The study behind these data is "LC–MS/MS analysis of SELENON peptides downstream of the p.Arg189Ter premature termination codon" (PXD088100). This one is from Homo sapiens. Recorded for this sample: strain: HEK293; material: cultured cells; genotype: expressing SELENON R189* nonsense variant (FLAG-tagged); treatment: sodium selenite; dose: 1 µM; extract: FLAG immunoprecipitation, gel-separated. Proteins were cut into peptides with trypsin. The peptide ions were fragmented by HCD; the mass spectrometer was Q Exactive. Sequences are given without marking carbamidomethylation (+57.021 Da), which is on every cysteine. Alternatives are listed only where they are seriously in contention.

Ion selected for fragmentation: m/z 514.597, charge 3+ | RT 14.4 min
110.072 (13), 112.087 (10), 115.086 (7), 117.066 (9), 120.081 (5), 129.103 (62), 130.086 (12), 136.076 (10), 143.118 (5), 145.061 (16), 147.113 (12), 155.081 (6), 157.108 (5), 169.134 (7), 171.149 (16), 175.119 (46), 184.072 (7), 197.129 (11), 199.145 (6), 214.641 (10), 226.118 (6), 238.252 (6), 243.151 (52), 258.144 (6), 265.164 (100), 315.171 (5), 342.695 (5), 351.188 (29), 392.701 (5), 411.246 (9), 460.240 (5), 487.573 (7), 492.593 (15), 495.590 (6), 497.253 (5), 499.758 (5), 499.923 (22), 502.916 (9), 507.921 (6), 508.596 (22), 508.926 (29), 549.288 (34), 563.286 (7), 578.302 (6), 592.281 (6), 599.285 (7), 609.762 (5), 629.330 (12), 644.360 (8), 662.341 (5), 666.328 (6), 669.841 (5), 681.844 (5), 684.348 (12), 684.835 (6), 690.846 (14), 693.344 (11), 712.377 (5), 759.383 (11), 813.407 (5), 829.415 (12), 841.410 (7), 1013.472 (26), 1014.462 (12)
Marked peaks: y4^2 at 265.164; y1 at 175.119; y10^2 at 549.288; parent-NH3^3 at 508.926; y6^2 at 351.188; b11 at 1013.472; parent-H2O^3 at 508.596; b2 at 145.061; y13-NH3^2 at 690.846; b14^2 at 684.348; y3^2 at 214.641; Imm-R-NH3 at 112.087; a2 at 117.066; y3-NH3 at 411.246; y5 at 644.360; b9 at 841.410; b3-H2O at 184.072; b7 at 599.285; y14^3 at 495.590; internal-PG at 155.081; b8 at 712.377; y12-NH3^2 at 662.341; y1-H2O at 157.108
Top hit: GSGSRPGIEGDTPRR, 99%
Elemental formula: C61H104N24O23
Theoretical neutral mass: 1540.7706 Da
Intensity explained: 49%
Backbone bonds with an ion: 10 of 14
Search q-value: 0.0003
Source protein: Isoform LCRMP-4 of Dihydropyrimidinase-related protein 3 (DPYSL3, Q14195-2)
Location: 74-88
Observed mass: 1540.769 Da
Order not fixed by the main ion series: G3-R5, P6-G7, P13-R14